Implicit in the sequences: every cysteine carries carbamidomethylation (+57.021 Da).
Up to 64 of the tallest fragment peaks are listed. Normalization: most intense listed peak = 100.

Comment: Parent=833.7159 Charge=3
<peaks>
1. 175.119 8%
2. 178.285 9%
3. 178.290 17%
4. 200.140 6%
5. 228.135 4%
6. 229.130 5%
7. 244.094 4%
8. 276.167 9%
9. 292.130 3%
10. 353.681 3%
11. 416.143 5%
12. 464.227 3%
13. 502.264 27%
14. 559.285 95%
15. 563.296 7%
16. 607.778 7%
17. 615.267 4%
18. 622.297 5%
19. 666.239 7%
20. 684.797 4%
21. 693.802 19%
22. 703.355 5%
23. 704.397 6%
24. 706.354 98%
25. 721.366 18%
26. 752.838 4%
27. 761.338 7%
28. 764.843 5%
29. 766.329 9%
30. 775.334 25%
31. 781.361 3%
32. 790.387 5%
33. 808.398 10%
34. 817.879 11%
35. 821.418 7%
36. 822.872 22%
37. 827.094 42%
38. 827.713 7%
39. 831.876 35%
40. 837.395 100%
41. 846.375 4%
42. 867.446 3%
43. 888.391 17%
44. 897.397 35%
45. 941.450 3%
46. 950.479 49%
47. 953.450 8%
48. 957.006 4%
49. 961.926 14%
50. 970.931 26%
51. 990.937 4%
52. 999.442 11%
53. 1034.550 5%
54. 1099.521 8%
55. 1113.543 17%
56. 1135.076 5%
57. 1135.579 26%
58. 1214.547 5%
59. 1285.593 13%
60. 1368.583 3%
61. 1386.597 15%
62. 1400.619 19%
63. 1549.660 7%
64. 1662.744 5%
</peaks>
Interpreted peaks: 175.119 (y1) | 276.167 (y2) | 502.264 (y4) | 559.285 (y5) | 706.354 (y6) | 353.681 (y6 2+) | 837.395 (y7) | 950.479 (y8) | 1113.543 (y9) | 1285.593 (y11) | 1400.619 (y12) | 764.843 (y13 2+) | 846.375 (y14 2+) | 464.227 (b5) | 622.297 (b7) | 721.366 (b8) | 808.398 (b9) | 1099.521 (b11) | 1214.547 (b12) | 607.778 (b12 2+) | 1386.597 (b14) | 693.802 (b14 2+) | 1549.660 (b15) | 775.334 (b15 2+) | 1662.744 (b16) | 831.876 (b16 2+) | 897.397 (b17 2+) | 970.931 (b18 2+) | 999.442 (b19 2+) | 703.355 (b8-H2O) | 790.387 (b9-H2O) | 953.450 (b10-H2O) | 1368.583 (b14-H2O) | 684.797 (b14-H2O 2+) | 766.329 (b15-H2O 2+) | 822.872 (b16-H2O 2+) | 888.391 (b17-H2O 2+) | 961.926 (b18-H2O 2+) | 990.937 (b19-NH3 2+) | 228.135 (a3) | 827.713 (precursor-H2O 3+) | 244.094 (internal QD) | 292.130 (internal YQ) | 416.143 (internal QDGD) | 563.296 (internal PAHSAV)
Possible identities: {"GTPAHSAVSYQDGDYLMFGPETR": "99%"}
Formula: C109H159N29O37S; Error: +3.5 ppm; Backbone bonds with an ion: 15 of 22; Protein's organism: Escherichia coli; Observed mass: 2498.126 Da; Residues the ladder does not order: G1-H5, S6-A7, G13-D14, P20-E21

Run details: Sample organism: Escherichia coli. Recorded for this sample: fraction: peptide SEC fraction 8. For digestion, trypsin was used. Fragmentation by HCD; spectra measured on Orbitrap Fusion Lumos.